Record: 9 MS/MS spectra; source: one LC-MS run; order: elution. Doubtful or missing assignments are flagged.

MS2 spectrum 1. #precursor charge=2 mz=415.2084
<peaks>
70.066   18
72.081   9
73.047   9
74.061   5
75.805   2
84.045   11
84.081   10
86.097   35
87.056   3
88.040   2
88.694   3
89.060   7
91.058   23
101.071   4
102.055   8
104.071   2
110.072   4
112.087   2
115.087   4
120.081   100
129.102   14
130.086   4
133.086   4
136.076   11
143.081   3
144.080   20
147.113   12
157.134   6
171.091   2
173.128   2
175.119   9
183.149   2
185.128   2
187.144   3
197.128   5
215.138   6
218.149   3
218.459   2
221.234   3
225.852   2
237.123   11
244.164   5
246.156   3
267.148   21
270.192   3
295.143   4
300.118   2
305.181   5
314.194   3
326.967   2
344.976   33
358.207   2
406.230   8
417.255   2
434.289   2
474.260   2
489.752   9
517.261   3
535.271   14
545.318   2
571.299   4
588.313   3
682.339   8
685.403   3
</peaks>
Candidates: {"FFETSAK": "very strong"}
Identified fragments: 74.061 = imm T, 84.045 = imm E-H2O, 84.081 = imm K-NH3, 102.055 = imm E, 120.081 = imm F, 129.102 = y(1)-H2O, 130.086 = y(1)-NH3, 147.113 = y(1), 218.149 = y(2), 267.148 = a(2), 295.143 = b(2), 305.181 = y(3), 406.230 = y(4), 517.261 = y(5)-H2O, 535.271 = y(5), 682.339 = y(6)

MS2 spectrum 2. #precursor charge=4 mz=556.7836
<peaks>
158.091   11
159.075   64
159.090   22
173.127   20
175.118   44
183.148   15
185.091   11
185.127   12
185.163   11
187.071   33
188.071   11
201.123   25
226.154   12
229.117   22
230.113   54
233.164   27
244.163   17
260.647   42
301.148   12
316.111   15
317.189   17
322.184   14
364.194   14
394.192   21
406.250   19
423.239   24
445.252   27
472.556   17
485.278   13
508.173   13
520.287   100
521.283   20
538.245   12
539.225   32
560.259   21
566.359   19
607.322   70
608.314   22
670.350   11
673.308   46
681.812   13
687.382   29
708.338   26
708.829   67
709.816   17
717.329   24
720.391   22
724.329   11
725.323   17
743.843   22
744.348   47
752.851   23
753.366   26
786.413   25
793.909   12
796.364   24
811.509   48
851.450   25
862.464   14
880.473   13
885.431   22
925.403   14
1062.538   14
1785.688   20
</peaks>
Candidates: {"QDSGHLDLRNPEAALSPTFR": "strong"}
Identified fragments: 158.091 = y(1)-NH3, 173.127 = int(LS-CO), 175.118 = y(1), 185.091 = int(SP), 185.127 = int(AL), 201.123 = int(LS), 229.117 = int(LD), 260.647 = y(4)²⁺, 322.184 = y(2), 423.239 = y(3), 508.173 = b(5)-NH3, 520.287 = y(4), 560.259 = b(10)-NH3²⁺, 607.322 = y(5), 673.308 = b(12)-NH3²⁺, 681.812 = b(12)²⁺, 708.338 = b(13)-H2O²⁺, 708.829 = b(13)-NH3²⁺, 717.329 = b(13)²⁺, 720.391 = y(6), 743.843 = b(14)-H2O²⁺, 744.348 = b(14)-NH3²⁺, 752.851 = b(14)²⁺, 793.909 = y(14)²⁺, 862.464 = y(8)

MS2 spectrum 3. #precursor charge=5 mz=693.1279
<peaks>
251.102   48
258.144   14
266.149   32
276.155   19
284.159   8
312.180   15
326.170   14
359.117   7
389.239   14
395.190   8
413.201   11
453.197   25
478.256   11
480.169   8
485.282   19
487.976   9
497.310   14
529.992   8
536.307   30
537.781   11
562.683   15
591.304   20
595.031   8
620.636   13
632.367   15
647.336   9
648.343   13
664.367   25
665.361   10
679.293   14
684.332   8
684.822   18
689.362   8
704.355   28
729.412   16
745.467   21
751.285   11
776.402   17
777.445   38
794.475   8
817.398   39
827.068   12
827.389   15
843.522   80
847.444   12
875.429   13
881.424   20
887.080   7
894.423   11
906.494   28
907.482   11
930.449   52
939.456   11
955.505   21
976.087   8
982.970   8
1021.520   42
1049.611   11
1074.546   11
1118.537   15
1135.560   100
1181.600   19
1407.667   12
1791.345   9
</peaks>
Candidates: {"TGGAYGEDLGADYNLSQVCDGKVSVHVIEGDHR": "weak"}
Identified fragments: 312.180 = y(2), 478.256 = y(13)³⁺, 751.285 = b(8), 817.398 = y(15)-NH3²⁺, 875.429 = y(16)²⁺, 930.449 = y(17)-H2O²⁺, 939.456 = y(17)²⁺, 982.970 = y(18)²⁺

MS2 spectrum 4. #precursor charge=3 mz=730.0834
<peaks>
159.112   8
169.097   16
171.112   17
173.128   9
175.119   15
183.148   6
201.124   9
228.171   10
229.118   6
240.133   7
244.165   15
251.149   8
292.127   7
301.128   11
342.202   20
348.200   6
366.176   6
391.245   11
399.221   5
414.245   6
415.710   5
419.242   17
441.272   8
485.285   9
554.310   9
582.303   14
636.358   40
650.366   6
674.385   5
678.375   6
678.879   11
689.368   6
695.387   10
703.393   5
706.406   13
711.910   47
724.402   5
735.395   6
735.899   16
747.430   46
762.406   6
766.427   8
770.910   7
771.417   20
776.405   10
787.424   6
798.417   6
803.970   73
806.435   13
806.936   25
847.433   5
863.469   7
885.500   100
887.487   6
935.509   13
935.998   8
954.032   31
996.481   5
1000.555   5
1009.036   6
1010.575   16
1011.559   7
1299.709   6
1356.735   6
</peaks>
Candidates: {"APLHYLAPLLSNLSQRPAAR": "strong"}
Identified fragments: 169.097 = b(2), 173.128 = int(LS-CO), 175.119 = y(1), 201.124 = int(LS), 240.133 = int(PAA), 251.149 = int(LH), 301.128 = int(HY), 348.200 = b(6)²⁺, 391.245 = a(4), 414.245 = y(4), 419.242 = b(4), 485.285 = int(LSQR), 554.310 = a(5), 582.303 = b(5), 636.358 = y(17)³⁺, 695.387 = b(6), 703.393 = y(13)-NH3²⁺, 706.406 = y(19)³⁺, 711.910 = y(13)²⁺, 724.402 = parent-NH3³⁺, 747.430 = y(14)²⁺, 766.427 = b(7), 803.970 = y(15)²⁺, 863.469 = b(8), 885.500 = y(16)²⁺, 954.032 = y(17)²⁺, 1010.575 = y(18)²⁺

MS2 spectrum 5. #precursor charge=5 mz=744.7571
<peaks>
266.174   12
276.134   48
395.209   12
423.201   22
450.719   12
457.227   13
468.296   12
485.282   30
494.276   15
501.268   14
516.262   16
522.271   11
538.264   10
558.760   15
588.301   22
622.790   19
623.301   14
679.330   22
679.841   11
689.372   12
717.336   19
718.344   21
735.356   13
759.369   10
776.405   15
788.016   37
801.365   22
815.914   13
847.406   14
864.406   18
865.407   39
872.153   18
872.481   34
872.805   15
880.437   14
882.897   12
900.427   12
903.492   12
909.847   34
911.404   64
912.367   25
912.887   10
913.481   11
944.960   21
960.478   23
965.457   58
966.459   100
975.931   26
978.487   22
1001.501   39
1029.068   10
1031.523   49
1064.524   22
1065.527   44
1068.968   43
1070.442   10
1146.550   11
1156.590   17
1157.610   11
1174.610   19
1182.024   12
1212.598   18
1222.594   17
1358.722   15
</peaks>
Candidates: {"ELDALGHELPVLAPQWEGYDELQTDGNRSSHSR": "strong"}
Identified fragments: 450.719 = y(8)²⁺, 538.264 = b(10)²⁺, 558.760 = y(10)²⁺, 622.790 = y(11)²⁺, 679.330 = y(12)²⁺, 718.344 = b(7)-H2O, 788.016 = y(20)³⁺, 801.365 = y(14)²⁺, 865.407 = b(8), 882.897 = y(15)²⁺, 900.427 = y(8), 911.404 = y(16)²⁺, 960.478 = b(9)-H2O, 975.931 = y(17)²⁺, 978.487 = b(9), 1068.968 = y(18)²⁺, 1156.590 = b(11)-H2O, 1174.610 = b(11), 1358.722 = b(13)

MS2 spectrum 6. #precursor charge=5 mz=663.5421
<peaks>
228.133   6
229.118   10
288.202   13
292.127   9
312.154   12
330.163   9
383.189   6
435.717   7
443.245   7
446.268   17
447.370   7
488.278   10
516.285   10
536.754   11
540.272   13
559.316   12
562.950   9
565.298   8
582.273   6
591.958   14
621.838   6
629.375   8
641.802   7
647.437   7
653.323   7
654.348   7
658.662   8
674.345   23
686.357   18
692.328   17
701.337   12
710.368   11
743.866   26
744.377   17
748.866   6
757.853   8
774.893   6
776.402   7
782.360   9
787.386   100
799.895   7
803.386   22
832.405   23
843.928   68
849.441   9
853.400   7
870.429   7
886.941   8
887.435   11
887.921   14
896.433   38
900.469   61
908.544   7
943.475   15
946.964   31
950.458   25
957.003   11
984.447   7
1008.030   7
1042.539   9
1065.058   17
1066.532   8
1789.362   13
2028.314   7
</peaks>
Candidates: {"QVEKANEAMAIDTLLISDELFRHQDVATR": "strong"}
Identified fragments: 228.133 = b(2), 229.118 = int(VE), 312.154 = int(IDT-H2O), 330.163 = int(IDT), 435.717 = b(8)²⁺, 443.245 = int(IDTL), 446.268 = y(4), 536.754 = b(10)²⁺, 562.950 = y(14)³⁺, 565.298 = y(9)²⁺, 621.838 = y(10)²⁺, 641.802 = b(12)-H2O²⁺, 653.323 = b(6)-NH3, 686.357 = y(11)²⁺, 692.328 = b(13)-H2O²⁺, 701.337 = b(13)²⁺, 710.368 = y(18)³⁺, 743.866 = y(12)²⁺, 748.866 = b(14)-H2O²⁺, 782.360 = b(7)-NH3, 787.386 = y(13)²⁺, 843.928 = y(14)²⁺, 853.400 = b(8)-NH3, 870.429 = b(8), 900.469 = y(15)²⁺, 957.003 = y(16)²⁺, 984.447 = b(9)-NH3, 1065.058 = y(18)²⁺

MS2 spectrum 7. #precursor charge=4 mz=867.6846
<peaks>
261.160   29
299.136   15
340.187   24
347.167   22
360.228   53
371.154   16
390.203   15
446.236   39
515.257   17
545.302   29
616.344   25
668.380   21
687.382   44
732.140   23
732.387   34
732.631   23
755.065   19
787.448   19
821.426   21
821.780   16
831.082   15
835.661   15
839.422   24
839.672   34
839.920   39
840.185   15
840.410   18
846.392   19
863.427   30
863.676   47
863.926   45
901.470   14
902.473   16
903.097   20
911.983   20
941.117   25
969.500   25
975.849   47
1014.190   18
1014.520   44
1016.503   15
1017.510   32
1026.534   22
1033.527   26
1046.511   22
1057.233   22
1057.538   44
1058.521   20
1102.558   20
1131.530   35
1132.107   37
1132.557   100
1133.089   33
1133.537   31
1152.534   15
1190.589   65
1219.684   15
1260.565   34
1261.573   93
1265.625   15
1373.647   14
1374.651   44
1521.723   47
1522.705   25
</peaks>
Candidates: {"[+42.0106]-AGQEDPVQREIHQDWANREYIEIITSSIK": "strong"}
Identified fragments: 299.136 = b(3), 839.422 = y(28)⁴⁺, 839.672 = y(28)⁴⁺+i, 839.920 = y(28)⁴⁺+2i, 863.427 = parent-NH3⁴⁺, 863.676 = parent-NH3⁴⁺+i, 863.926 = parent-NH3⁴⁺+2i, 903.097 = b(22)³⁺, 911.983 = y(15)²⁺, 969.500 = y(16)²⁺, 975.849 = y(24)³⁺, 1014.190 = y(25)³⁺, 1014.520 = y(25)³⁺+i, 1033.527 = y(17)²⁺, 1152.534 = b(10), 1265.625 = b(11)
Looks chimeric with: VIFLEDDDVAAVVDGR, charge 2, m/z 866.94; its peaks: 347.167 = y(3), 360.228 = b(3), 446.236 = y(4), 616.344 = y(6), 687.382 = y(7), 901.470 = y(9), 1016.503 = y(10), 1046.511 = b(9), 1131.530 = y(11)

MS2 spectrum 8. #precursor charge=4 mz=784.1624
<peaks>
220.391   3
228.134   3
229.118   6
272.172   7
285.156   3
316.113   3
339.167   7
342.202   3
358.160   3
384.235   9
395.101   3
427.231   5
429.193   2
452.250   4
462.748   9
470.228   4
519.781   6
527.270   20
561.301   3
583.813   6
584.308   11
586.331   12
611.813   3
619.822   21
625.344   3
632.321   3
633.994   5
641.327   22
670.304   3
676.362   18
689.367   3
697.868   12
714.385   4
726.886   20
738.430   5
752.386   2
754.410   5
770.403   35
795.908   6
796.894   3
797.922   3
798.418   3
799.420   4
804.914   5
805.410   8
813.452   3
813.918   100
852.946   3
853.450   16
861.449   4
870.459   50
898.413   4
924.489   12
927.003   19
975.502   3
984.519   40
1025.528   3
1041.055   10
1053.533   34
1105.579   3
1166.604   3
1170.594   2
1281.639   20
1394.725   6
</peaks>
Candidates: {"VLEVTDLPEGITRTEADKLFTQLAMSGAK": "weak"}
Identified fragments: 316.113 = int(EAD), 342.202 = b(3), 527.270 = y(10)²⁺, 583.813 = y(11)²⁺, 754.410 = b(14)-NH3²⁺, 796.894 = y(15)-NH3²⁺, 805.410 = y(8), 975.502 = b(18)-H2O²⁺, 984.519 = b(18)²⁺, 1041.055 = b(19)²⁺, 1053.533 = b(10), 1105.579 = b(20)-H2O²⁺, 1166.604 = y(11)

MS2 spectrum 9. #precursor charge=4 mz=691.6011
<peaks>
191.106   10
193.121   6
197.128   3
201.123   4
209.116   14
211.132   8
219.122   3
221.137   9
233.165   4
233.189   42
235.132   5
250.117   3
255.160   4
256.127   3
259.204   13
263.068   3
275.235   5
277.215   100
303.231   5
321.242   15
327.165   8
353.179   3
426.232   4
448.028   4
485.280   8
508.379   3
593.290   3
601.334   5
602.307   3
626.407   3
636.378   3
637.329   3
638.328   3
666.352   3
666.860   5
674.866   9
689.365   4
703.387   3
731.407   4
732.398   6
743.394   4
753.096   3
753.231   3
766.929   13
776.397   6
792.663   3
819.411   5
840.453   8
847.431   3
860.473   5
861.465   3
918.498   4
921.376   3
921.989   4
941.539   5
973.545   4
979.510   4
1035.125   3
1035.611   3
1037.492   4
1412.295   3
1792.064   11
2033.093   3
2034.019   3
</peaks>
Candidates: {"VGM[+15.9949]DSTTVNYFALFEVISHSFVRK": "strong"}
Identified fragments: 601.334 = y(10)²⁺, 636.378 = y(5), 666.352 = y(11)-NH3²⁺, 666.860 = y(11)-NH3²⁺+i, 674.866 = y(11)²⁺, 731.407 = y(12)²⁺, 766.929 = y(13)²⁺, 840.453 = y(14)²⁺, 860.473 = y(7), 921.376 = b(9), 921.989 = y(15)²⁺, 973.545 = y(8)

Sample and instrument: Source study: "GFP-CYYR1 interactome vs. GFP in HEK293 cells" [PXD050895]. The sample was taken from Homo sapiens. The digestion used trypsin. Mass spectrometer: Q Exactive HF-X. Fragmentation method: HCD.